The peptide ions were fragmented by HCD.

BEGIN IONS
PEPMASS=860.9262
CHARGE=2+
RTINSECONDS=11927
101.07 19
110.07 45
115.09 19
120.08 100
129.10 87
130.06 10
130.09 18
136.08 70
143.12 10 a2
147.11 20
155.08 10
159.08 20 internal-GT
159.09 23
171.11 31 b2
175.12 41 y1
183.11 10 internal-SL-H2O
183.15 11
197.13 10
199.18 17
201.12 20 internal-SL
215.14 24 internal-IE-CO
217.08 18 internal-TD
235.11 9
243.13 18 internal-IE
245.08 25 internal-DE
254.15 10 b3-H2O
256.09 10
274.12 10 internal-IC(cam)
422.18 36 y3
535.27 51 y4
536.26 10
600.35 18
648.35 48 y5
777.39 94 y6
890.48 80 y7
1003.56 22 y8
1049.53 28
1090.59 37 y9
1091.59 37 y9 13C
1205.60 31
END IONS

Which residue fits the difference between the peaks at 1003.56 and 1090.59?
The spacing comes out at 87.03. That corresponds to serine (S), residue mass 87.03.

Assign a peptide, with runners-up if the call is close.
1. LGTDEDSLIEIIC(cam)SR (99%)

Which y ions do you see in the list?
y1, y3, y4, y5, y6, y7, y8 and y9.

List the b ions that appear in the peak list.
b2.